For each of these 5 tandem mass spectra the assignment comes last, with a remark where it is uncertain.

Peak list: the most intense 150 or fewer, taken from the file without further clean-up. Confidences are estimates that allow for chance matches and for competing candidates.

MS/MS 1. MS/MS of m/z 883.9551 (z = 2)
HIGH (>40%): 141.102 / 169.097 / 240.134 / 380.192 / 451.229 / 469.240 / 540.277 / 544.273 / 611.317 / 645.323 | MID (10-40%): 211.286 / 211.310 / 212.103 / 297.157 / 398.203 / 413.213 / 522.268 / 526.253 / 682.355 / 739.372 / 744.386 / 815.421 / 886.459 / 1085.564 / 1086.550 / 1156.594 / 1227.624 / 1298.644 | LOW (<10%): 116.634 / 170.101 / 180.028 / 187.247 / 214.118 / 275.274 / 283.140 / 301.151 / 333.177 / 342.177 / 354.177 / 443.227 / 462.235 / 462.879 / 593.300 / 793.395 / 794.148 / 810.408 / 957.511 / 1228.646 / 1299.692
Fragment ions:
- 333.177: y3
- 544.273: y5
- 645.323: y6
- 744.386: y7
- 815.421: y8
- 886.459: y9
- 957.511: y10
- 1085.564: y12
- 1156.594: y13
- 1227.624: y14
- 169.097: b2
- 240.134: b3
- 297.157: b4
- 398.203: b5
- 469.240: b6
- 540.277: b7
- 611.317: b8
- 682.355: b9
- 739.372: b10
- 810.408: b11
- 526.253: y5-H2O
- 380.192: b5-H2O
- 451.229: b6-H2O
- 522.268: b7-H2O
- 593.300: b8-H2O
- 141.102: a2
- 212.103: int. PN
- 214.118: int. AAA
- 301.151: int. AAGT
- 170.101: b2+i
Candidate: (+26.02)-AAAGTAAAAGAAAAVTPNGEK
Chance of being right: 0.90
Other possibilities: none close
Backbone bonds with an ion: 16 of 20

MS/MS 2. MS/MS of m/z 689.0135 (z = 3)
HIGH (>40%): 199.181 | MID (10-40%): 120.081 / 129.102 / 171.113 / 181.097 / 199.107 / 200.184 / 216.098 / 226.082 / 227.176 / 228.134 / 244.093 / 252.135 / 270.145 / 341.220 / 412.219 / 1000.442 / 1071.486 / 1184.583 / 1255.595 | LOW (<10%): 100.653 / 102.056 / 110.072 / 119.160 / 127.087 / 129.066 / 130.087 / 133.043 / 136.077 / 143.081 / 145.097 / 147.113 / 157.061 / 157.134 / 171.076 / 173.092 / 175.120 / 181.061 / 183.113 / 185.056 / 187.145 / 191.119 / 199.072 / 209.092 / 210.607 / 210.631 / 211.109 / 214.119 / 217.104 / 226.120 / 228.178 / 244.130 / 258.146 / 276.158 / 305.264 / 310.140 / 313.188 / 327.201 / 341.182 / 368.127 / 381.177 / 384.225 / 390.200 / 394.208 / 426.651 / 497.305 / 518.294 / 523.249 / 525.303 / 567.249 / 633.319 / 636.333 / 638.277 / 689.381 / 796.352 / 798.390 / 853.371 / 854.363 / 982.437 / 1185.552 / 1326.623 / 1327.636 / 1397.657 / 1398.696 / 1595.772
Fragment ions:
- 147.113: y1
- 276.158: y2
- 390.200: y3
- 518.294: y4
- 633.319: y5
- 796.352: y6
- 853.371: y7
- 1000.442: y8
- 1071.486: y9
- 1184.583: y10
- 1255.595: y11
- 1326.623: y12
- 1397.657: y13
- 1595.772: y15
- 798.390: y15²⁺
- 227.176: b2
- 341.220: b3
- 129.102: y1-H2O
- 130.087: y1-NH3
- 258.146: y2-H2O
- 982.437: y8-H2O
- 199.181: a2
- 143.081: int. AA
- 145.097: int. TA-CO
- 171.113: int. PT-CO
- 173.092: int. TA
- 181.097: int. PT-H2O
- 199.107: int. PT
- 214.119: int. AAA
- 216.098: int. NE-CO
- 226.082: int. NE-H2O
- 228.134: int. IN
- 244.093: int. NE
- 244.130: int. DK
- 252.135: int. PTA-H2O
- 270.145: int. PTA
- 327.201: int. AAAL
- 341.182: int. PTAA
- 368.127: int. FGM(+31.99)
- 412.219: int. PTAAA
- 525.303: int. PTAAAL
- 102.056: E immonium
- 120.081: F immonium
- 200.184: a2+i
- 217.104: int. NE-CO+i
- 228.178: b2+i
- 1327.636: y12+i
Candidate: IINEPTAAALAFGM(+31.99)DKNEK
Chance of being right: 0.90
Other possibilities: none close
Formula: C89H145N23O31S; Backbone bonds with an ion: 16 of 18

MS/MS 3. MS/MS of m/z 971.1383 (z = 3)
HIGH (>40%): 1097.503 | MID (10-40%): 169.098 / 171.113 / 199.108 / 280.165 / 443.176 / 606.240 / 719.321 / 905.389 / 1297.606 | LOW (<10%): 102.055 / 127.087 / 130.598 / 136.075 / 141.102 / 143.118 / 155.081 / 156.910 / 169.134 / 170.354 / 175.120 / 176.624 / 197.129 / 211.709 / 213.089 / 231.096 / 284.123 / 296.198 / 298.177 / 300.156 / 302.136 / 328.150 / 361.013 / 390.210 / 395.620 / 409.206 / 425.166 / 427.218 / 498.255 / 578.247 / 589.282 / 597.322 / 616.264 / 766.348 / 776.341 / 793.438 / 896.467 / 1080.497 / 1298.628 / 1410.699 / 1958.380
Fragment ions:
- 175.120: y1
- 390.210: y3
- 766.348: y6
- 1097.503: y9
- 1297.606: y11
- 1410.699: y12
- 199.108: b2
- 328.150: b3
- 443.176: b4
- 606.240: b5
- 719.321: b6
- 776.341: b7
- 905.389: b8
- 425.166: b4-H2O
- 171.113: a2
- 300.156: a3
- 578.247: a5
- 141.102: int. PA-CO
- 169.098: int. PA
- 169.134: int. PV-CO
- 197.129: int. PV
- 213.089: int. TE-H2O
- 231.096: int. TE
- 280.165: int. PVT-H2O
- 284.123: int. GEP
- 298.177: int. PVT
- 302.136: int. TEA
- 427.218: int. EPVT
- 498.255: int. PVTEA
- 597.322: int. PVTEAV
- 102.055: E immonium
- 136.075: Y immonium
Candidate: (+26.02)-TAEDYLGEPVTEAVITVPAYFNDSQR
Chance of being right: 0.90
Other possibilities: none close
Backbone bonds with an ion: 13 of 25

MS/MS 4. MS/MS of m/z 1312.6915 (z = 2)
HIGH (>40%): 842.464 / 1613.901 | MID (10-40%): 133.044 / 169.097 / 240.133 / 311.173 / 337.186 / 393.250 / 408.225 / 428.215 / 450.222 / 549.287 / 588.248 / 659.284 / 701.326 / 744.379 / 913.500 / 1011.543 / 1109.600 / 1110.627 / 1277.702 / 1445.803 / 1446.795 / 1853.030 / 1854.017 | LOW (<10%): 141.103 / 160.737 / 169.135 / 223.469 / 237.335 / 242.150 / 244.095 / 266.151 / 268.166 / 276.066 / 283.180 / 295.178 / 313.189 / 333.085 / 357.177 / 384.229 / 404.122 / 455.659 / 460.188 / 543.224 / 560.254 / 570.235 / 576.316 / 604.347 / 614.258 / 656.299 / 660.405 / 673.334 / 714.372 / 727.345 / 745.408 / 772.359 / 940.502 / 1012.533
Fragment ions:
- 450.222: y4
- 549.287: y5
- 745.408: y7
- 842.464: y8
- 913.500: y9
- 1109.600: y11
- 1277.702: y13
- 1445.803: y15
- 1613.901: y17
- 1853.030: y20
- 460.188: b4
- 588.248: b6
- 701.326: b7
- 772.359: b8
- 570.235: b6-H2O
- 560.254: a6
- 673.334: a7
- 141.103: int. AP-CO
- 169.097: int. AP
- 240.133: int. APA
- 242.150: int. GAL
- 244.095: int. DGA
- 266.151: int. PAP
- 268.166: int. APV
- 276.066: int. C(+57.02)D
- 311.173: int. APAA
- 313.189: int. GALA
- 333.085: int. C(+57.02)DG
- 337.186: int. PAAP
- 357.177: int. DGAL
- 393.250: int. PPVV
- 404.122: int. C(+57.02)DGA
- 408.225: int. PAAPA
- 133.044: C(cam) immonium
- 1446.795: y15+i
Candidate: ALC(+57.02)DGALAPAAPAPAPAPVAPPVVSSEK
Chance of being right: 0.90
Other possibilities: none close
Formula: C117H190N30O36S; Backbone bonds with an ion: 13 of 27

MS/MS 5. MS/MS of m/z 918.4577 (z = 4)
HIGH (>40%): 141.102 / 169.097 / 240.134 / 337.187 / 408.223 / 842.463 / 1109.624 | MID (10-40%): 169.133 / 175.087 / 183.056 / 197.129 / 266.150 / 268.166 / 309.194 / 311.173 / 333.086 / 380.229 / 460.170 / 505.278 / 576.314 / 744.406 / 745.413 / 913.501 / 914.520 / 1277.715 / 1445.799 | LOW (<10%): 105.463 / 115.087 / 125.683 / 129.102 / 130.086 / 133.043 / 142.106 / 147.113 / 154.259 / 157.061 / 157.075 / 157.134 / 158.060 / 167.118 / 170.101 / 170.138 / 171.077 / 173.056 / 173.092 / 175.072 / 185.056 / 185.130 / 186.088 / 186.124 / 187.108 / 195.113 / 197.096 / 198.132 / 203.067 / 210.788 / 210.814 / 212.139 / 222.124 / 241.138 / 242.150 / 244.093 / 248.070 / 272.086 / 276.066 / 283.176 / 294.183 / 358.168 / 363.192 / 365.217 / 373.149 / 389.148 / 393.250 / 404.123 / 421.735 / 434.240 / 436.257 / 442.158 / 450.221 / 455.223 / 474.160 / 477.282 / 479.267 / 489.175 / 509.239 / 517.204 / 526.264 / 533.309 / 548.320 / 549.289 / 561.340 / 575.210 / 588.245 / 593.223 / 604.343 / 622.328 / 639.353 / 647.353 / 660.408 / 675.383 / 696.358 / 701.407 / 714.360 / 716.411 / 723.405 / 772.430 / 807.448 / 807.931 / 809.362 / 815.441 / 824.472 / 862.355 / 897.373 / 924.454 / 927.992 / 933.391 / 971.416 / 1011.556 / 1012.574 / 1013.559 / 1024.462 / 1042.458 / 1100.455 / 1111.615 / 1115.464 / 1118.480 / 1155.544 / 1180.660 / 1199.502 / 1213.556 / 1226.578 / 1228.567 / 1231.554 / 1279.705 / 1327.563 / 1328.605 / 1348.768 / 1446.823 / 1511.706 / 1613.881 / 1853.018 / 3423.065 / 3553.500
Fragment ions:
- 147.113: y1
- 363.192: y3
- 450.221: y4
- 549.289: y5
- 745.413: y7
- 842.463: y8
- 421.735: y8²⁺
- 913.501: y9
- 1012.574: y10
- 1109.624: y11
- 1180.660: y12
- 1277.715: y13
- 639.353: y13²⁺
- 1445.799: y15
- 723.405: y15²⁺
- 1613.881: y17
- 807.448: y17²⁺
- 1853.018: y20
- 203.067: b2
- 593.223: b5
- 862.355: b8
- 933.391: b9
- 1118.480: b11
- 1231.554: b12
- 129.102: y1-H2O
- 130.086: y1-NH3
- 173.092: y3-H2O²⁺
- 185.056: b2-H2O
- 272.086: b3-H2O
- 474.160: b4-H2O
- 575.210: b5-H2O
- 1100.455: b11-H2O
- 1213.556: b12-H2O
- 175.072: a2
- 240.134: int. APA
- 242.150: int. GAL
- 244.093: int. DGA
- 266.150: int. PAP
- 268.166: int. APV
- 294.183: int. PPV
- 311.173: int. APAA
- 333.086: int. C(+57.02)DG
- 337.187: int. PAAP
- 365.217: int. PAPV
- 389.148: int. LC(+57.02)D
- 393.250: int. PPVV
- 404.123: int. C(+57.02)DGA
- 408.223: int. PAAPA
- 434.240: int. PAPAP
- 436.257: int. PAPVA
- 455.223: int. PATAN
- 505.278: int. PAAPAP
- 526.264: int. PATANA
- 533.309: int. PAPAPV
- 561.340: int. PVAPPV
- 133.043: C(cam) immonium
- 241.138: int. APA+i
Candidate: DSSW(+15.99)TPATANALC(+57.02)DGALAPAAPAPAPAPVAPPVVSSEK
Chance of being right: 0.75
Other possibilities: none close

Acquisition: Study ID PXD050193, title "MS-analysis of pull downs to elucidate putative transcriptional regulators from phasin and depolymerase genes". Material from Cupriavidus necator H16 was analysed. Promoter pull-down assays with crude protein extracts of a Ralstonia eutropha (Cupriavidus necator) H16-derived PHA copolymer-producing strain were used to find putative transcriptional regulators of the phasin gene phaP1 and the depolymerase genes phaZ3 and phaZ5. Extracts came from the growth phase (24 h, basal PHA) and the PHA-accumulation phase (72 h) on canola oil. The digest was prepared with trypsin. Instrument = Q Exactive HF. Note that fragments of known charge are reported as if singly charged.